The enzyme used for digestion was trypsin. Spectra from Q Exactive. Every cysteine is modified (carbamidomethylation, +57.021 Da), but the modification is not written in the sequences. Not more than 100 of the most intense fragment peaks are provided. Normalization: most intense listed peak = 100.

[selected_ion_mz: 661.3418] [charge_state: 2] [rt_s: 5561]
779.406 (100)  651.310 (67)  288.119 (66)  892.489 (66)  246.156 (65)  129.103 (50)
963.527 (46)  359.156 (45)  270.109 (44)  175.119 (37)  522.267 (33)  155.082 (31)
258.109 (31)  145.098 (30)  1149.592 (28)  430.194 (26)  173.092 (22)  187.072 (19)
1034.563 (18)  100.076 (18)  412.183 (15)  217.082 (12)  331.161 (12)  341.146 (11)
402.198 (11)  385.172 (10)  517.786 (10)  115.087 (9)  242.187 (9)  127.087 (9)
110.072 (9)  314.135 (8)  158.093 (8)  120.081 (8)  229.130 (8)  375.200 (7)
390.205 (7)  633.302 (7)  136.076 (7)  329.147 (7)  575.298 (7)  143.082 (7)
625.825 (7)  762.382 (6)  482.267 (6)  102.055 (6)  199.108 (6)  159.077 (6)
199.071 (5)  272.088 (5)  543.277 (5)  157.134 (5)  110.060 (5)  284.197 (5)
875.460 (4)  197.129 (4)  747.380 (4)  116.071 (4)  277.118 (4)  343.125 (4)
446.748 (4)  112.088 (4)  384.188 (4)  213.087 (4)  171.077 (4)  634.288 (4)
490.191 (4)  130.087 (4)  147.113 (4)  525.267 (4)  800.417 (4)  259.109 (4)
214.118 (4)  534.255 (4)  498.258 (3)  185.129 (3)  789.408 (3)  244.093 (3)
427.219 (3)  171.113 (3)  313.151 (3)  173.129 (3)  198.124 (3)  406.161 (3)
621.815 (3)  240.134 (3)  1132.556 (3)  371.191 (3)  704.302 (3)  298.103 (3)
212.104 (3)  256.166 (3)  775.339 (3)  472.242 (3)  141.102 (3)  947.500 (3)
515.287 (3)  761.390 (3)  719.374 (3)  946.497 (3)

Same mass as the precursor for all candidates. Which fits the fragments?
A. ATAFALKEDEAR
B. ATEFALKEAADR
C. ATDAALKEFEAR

The answer is C. Matched b and y ions per candidate: 8 for A, 5 for B and 22 for C.

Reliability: almost certain
Identified fragments: 175.119 = y1, 246.156 = y2, 375.200 = y3, 522.267 = y4, 651.310 = y5, 779.406 = y6, 390.205 = y6(2+), 892.489 = y7, 446.748 = y7(2+), 963.527 = y8, 482.267 = y8(2+), 1034.563 = y9, 517.786 = y9(2+), 1149.592 = y10, 575.298 = y10(2+), 625.825 = y11(2+), 173.092 = b2, 288.119 = b3, 359.156 = b4, 430.194 = b5, 543.277 = b6, 800.417 = b8, 158.093 = y1-NH3, 229.130 = y2-NH3, 633.302 = y5-H2O, 634.288 = y5-NH3, 761.390 = y6-H2O, 762.382 = y6-NH3, 875.460 = y7-NH3, 946.497 = y8-NH3, 1132.556 = y10-NH3, 155.082 = b2-H2O, 270.109 = b3-H2O, 341.146 = b4-H2O, 412.183 = b5-H2O, 525.267 = b6-H2O, 145.098 = a2, 331.161 = a4, 402.198 = a5, 515.287 = a6, 115.087 = internal AA-CO, 143.082 = internal AA, 157.134 = internal AL-CO, 159.077 = internal DA-CO, 185.129 = internal AL, 187.072 = internal DA, 199.071 = internal TD-H2O, 217.082 = internal TD, 242.187 = internal LK, 256.166 = internal AAL, 258.109 = internal DAA, 259.109 = internal EF-H2O, 277.118 = internal EF, 371.191 = internal DAAL, 406.161 = internal EFE, 534.255 = internal KEFE, 102.055 = Imm-E, 112.088 = Imm-R-NH3, 120.081 = Imm-F, 947.500 = y8-NH3 iso1